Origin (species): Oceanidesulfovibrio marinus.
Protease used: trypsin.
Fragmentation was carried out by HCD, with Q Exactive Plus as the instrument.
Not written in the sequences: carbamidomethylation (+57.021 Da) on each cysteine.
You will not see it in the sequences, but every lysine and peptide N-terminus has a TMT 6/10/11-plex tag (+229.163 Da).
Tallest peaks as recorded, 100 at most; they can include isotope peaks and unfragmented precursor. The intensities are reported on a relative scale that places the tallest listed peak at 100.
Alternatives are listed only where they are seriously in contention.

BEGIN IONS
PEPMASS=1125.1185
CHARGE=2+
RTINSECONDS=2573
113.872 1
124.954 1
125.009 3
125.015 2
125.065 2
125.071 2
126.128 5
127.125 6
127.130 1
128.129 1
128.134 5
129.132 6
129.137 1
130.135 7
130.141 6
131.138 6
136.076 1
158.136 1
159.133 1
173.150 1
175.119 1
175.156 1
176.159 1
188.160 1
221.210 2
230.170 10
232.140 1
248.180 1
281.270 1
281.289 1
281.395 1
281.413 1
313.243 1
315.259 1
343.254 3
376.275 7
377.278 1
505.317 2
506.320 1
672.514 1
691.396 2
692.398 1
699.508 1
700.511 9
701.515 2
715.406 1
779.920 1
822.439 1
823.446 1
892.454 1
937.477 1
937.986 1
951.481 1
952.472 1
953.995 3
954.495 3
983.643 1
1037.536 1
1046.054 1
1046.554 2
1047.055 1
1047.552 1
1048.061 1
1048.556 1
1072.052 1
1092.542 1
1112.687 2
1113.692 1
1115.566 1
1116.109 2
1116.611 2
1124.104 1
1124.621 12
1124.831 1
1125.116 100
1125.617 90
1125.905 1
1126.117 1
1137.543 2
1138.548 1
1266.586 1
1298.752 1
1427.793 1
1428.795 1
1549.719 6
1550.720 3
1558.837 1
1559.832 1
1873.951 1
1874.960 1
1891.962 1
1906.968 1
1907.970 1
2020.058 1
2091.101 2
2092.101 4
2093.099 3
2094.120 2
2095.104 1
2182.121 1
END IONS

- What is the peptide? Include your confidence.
  IKPWEGEEMWEK
How sure: 99%

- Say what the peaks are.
  126.128 reporter ion, 127.125 reporter ion, 127.130 reporter ion, 128.129 reporter ion, 128.134 reporter ion, 129.132 reporter ion, 129.137 reporter ion, 130.135 reporter ion, 130.141 reporter ion, 131.138 reporter ion, 230.170 whole tag, 315.259 a1, 343.254 b1, 376.275 y1, 377.278 y1 M+1, 505.317 y2, 506.320 y2 M+1, 672.514 a2, 691.396 y3, 692.398 y3 M+1, 700.511 b2, 701.515 b2 M+1, 779.920 b9^2+, 822.439 y4, 823.446 y4 M+1, 937.477 b11^2+, 937.986 b11^2+ M+1, 951.481 y5, 953.995 y11^2+, 954.495 y11^2+ M+1, 983.643 b4, 1112.687 b5, 1113.692 b5 M+1, 1116.109 prec-H2O^2+, 1116.611 prec-H2O^2+ M+1, 1125.116 prec^2+, 1125.617 prec^2+ M+1, 1126.117 prec^2+ M+2, 1137.543 y7, 1138.548 y7 M+1, 1266.586 y8, 1298.752 b7, 1427.793 b8, 1428.795 b8 M+1, 1549.719 y10, 1550.720 y10 M+1, 1558.837 b9, 1559.832 b9 M+1, 1873.951 b11, 1874.960 b11 M+1, 1906.968 y11, 1907.970 y11 M+1

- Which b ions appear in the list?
  b1, b2, b4, b5, b7, b8, b9 and b11.

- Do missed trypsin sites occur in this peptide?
  No site was missed.

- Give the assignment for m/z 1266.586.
  m/z 1266.586: y8, the last 8 residues (EGEEMWEK), charge 1+.

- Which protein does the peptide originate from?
  Alpha-hydroxy-acid oxidizing protein (DQK91_06525, A0A6P1ZI89), residues 146 to 157.